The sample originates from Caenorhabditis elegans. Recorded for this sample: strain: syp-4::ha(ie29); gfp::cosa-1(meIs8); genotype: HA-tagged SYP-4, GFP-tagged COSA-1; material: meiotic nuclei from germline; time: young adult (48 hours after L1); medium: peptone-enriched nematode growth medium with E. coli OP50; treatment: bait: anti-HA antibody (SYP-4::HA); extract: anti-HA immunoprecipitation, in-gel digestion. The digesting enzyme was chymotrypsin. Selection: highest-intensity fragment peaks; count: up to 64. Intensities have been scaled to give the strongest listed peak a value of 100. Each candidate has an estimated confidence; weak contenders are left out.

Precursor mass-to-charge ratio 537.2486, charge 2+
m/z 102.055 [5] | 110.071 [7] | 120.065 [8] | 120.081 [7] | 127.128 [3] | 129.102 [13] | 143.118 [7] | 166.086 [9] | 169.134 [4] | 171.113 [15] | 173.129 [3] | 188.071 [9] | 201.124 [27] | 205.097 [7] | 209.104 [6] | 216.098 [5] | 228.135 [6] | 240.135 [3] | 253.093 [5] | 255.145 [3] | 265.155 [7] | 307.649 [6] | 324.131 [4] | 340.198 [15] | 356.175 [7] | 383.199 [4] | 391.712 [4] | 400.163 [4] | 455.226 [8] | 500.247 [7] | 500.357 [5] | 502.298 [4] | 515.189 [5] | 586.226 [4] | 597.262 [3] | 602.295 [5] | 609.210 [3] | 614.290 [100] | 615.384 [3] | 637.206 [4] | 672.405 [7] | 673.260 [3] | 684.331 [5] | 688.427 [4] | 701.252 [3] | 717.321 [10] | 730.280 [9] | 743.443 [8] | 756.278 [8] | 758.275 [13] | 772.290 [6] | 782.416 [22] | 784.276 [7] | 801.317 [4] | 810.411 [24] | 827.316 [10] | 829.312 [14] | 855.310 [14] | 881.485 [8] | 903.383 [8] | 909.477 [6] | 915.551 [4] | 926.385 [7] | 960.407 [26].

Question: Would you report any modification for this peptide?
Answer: No, nothing to report.

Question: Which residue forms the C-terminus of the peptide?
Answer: Leucine or isoleucine (L/I).

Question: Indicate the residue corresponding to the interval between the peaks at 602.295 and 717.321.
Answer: gap=115.026; residue=aspartate (D); residue mass=115.027

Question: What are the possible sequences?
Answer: LGGEDFDHAL (99%)

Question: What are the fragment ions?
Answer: 102.055: immonium E; 110.071: immonium H; 120.081: immonium F; 143.118: a2; 171.113: b2; 228.135: b3; 340.198: y3; 455.226: y4; 602.295: y5; 717.321: y6; 903.383: y8; 960.407: y9

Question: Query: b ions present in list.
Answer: b2 and b3.

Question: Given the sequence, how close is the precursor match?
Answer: Calculation gives m/z 537.2485, hence an error of +0.1 ppm.

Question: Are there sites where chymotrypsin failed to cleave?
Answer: 2 (after L1 and F6).

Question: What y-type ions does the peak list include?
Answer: y3, y4, y5, y6, y8 and y9.